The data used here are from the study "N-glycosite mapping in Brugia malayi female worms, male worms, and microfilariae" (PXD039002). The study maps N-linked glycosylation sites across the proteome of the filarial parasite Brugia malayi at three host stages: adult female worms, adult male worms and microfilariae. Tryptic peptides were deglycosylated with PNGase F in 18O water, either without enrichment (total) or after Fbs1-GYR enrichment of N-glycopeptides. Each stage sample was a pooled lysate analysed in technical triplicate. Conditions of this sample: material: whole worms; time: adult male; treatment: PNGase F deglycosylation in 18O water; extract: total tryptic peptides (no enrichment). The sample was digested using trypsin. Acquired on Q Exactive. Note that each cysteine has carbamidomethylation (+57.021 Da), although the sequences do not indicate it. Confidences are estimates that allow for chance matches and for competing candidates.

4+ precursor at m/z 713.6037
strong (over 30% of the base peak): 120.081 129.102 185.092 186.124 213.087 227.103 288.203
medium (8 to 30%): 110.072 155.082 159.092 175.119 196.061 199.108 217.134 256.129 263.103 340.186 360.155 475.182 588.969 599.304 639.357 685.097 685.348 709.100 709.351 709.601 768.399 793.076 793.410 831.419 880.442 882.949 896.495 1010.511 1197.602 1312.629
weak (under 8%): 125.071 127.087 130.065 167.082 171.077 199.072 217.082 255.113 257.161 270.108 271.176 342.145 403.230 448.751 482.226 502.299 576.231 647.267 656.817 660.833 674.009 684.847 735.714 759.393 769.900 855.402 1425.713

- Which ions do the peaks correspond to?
  - y1 +R, 175.119
- y2 +L, 288.203
- y3 +D, 403.230
- y4 +V, 502.299
- y5 +H, 639.357
- y6 +E, 768.399
- y7 +K, 896.495
- y7^2+, 448.751
- y9 +WD, 1197.602
- y9^2+, 599.304
- y10 +D, 1312.629
- y10^2+, 656.817
- y11 +I, 1425.713
- y12^2+ +I, 769.900
- y14^2+ +PE, 882.949
- y14^3+, 588.969
- y17^2+ +PGT, 1010.511
- y17^3+, 674.009
- y19^3+ +GK, 735.714
- y20^3+ +A, 759.393
- y21^3+ +T, 793.076
- y22^3+ +D, 831.419
- y23^3+ +F, 880.442
- y24^4+ +P, 684.847
- b2 +DP, 213.087
- b3 +F, 360.155
- b4 +D, 475.182
- b5 +T, 576.231
- b6 +A, 647.267
- b23^3+, 855.402
- y2-17, 271.176
- b3-18, 342.145
- a2, 185.092
- precursor-18^4+, 709.100
- precursor-17^4+, 709.351
- int. PG-28, 127.087
- int. PG, 155.082
- int. GK, 186.124
- int. DT-18, 199.072
- int. TP, 199.108
- int. DT, 217.082
- int. PE, 227.103
- int. PGT, 256.129
- int. AGK, 257.161
- int. FD, 263.103
- int. PEI, 340.186
- int. PGTPE, 482.226
- imm(H), 110.072
- imm(F), 120.081
- imm(W), 159.092
- y24^4+ M+1, 685.097
- y24^4+ M+2, 685.348
- precursor-17^4+ M+1, 709.601
- y21^3+ M+1, 793.410

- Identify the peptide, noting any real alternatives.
  DPFDTAGKPGTPEIIDWDKEHVDLR
Certainty: near certain, 99%
Other candidates: none